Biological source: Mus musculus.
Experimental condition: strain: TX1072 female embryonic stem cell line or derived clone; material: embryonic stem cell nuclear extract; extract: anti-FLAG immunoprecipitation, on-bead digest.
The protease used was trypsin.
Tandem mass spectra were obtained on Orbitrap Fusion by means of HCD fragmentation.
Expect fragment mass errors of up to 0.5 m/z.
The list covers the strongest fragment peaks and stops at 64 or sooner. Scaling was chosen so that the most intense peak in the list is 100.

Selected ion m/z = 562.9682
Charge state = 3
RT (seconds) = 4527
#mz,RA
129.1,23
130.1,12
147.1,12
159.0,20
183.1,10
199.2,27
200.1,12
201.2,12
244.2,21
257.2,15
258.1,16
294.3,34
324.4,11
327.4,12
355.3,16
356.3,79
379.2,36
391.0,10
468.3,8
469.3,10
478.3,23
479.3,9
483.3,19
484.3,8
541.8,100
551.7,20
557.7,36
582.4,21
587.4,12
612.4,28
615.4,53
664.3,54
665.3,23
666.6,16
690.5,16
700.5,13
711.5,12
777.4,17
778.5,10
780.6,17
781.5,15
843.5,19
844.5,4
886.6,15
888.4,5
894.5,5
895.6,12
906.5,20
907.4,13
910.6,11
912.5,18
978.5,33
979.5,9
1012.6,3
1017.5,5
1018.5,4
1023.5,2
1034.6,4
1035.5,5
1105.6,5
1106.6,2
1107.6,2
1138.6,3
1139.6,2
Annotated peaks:
- y1 +K, 147.1
- y3 +CE, 379.2
- y4 +V, 478.3
- y5 +W, 664.3
- y6 +I, 777.4
- y7 +E, 906.5
- y8 +Q, 1034.6
- y9 +A, 1105.6
- b3 +LIQ, 355.3
- b4 +Q, 483.3
- b5 +V, 582.4
- b8 +AQE, 910.6
- b9 +I, 1023.5
- y2-H2O, 258.1
- y7-H2O, 888.4
- y8-NH3, 1017.5
- a2, 199.2
- immonium W, 159.0
- y4 iso1, 479.3
- b4 iso1, 484.3
- y5 iso1, 665.3
- y6 iso1, 778.5
- y7 iso1, 907.4
- y8-NH3 iso1, 1018.5
- y9 iso1, 1106.6
Interpretation: LIQQVAQEIWVCEK 0.99
Formula: C76H123N19O22S | Calculated monoisotopic mass: 1685.8811 Da | Precursor error: +1.0 ppm | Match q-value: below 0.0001 | From protein: ATP-binding cassette sub-family F member 2 (Abcf2, Q99LE6) | Residues: 580-593